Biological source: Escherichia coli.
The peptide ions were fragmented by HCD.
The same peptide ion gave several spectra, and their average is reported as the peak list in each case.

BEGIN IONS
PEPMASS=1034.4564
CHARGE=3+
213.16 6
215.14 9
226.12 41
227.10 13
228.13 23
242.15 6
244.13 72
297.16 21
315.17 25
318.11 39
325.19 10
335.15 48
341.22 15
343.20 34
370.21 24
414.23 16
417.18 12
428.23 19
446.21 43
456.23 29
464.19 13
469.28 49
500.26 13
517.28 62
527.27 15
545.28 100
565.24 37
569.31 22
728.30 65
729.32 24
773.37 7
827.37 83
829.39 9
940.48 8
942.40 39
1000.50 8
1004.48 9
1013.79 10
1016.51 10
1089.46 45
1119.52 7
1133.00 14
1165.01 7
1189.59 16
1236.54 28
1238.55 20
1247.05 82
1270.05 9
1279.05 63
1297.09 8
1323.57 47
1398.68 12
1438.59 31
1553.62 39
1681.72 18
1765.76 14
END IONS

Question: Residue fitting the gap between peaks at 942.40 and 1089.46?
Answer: Here the gap is 147.06, a match for phenylalanine (F) with its residue mass of 147.07.

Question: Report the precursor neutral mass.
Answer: Multiplying (m/z − 1.00728) by 3 gives a neutral mass of 3100.347 Da.

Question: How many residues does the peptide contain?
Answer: 26 residues.

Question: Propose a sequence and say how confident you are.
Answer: {"KDAMVPMGGLLC(cam)M(ox)KDDSFFDVYTEC(cam)R": "probable", "KDAMVPM(ox)GGLLC(cam)MKDDSFFDVYTEC(cam)R": "outside chance"}
The peaks do not settle the modification site.

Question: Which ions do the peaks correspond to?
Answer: 226.12 is b2-H2O; 227.10 is b2-NH3; 228.13 is internal GGL; 244.13 is b2; 297.16 is b3-H2O; 315.17 is b3; 318.11 is internal DAM; 335.15 is y2; 341.22 is internal GGLL; 417.18 is internal DAMV; 446.21 is b4; 456.23 is internal PMGGL; 464.19 is y3; 517.28 is a5; 527.27 is b5-H2O; 545.28 is b5; 565.24 is y4; 569.31 is internal PMGGLL; 728.30 is y5; 773.37 is b7; 827.37 is y6; 942.40 is y7; 1000.50 is b10; 1089.46 is y8; 1133.00 is y19-CH4SO(2+); 1165.01 is y19(2+); 1236.54 is y9; 1247.05 is y21-CH4SO(2+); 1270.05 is y21-H2O(2+); 1279.05 is y21(2+); 1323.57 is y10; 1438.59 is y11; 1553.62 is y12; 1681.72 is y13

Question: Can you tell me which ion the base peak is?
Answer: m/z: 545.28 | Ion: b5 | Description: the first 5 residues (KDAMV), charge 1+

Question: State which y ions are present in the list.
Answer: y2, y3, y4, y5, y6, y7, y8, y9, y10, y11, y12, y13, y19 and y21.

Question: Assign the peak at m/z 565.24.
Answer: That peak, m/z 565.24, is y4: the last 4 residues (TECR), charge 1+.